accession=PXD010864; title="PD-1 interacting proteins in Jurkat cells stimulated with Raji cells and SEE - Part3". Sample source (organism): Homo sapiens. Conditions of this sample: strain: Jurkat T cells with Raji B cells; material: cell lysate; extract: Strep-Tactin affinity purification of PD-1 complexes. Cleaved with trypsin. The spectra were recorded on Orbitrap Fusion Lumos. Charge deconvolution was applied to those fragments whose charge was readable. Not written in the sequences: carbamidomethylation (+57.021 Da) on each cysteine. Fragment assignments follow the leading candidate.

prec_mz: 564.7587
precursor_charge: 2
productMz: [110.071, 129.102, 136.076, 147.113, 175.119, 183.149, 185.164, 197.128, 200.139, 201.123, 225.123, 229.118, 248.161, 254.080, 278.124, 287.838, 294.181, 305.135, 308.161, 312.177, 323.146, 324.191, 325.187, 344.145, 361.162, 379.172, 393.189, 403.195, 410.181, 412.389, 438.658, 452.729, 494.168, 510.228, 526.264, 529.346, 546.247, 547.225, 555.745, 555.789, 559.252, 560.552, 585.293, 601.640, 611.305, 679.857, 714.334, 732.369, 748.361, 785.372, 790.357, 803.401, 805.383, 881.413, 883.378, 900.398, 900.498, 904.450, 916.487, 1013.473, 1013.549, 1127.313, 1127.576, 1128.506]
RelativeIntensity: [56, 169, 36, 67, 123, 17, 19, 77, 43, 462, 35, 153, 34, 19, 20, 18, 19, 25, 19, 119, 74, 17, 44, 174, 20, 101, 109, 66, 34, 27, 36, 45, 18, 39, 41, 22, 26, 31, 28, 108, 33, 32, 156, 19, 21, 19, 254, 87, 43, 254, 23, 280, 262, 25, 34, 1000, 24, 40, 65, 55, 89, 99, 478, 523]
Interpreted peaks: 175.119 = y1; 312.177 = y2; 585.293 = y4; 714.334 = y5; 785.372 = y6; 393.189 = y6++; 900.398 = y7; 1013.473 = y8; 229.118 = b2; 344.145 = b3; 883.378 = y7-NH3; 201.123 = a2; 1128.506 = p; 110.071 = imm(H)
Best match: DLDAECLHR
Estimated probability: 0.99
Close rivals: -
Modifications: only the fixed ones; Elemental formula: C45H73N15O17S; Share of listed intensity explained: 53%; Cleavages seen: 7 of 8; Species: Homo sapiens; Neutral mass: 1127.503 Da; Stretches of unproven order: C6-L7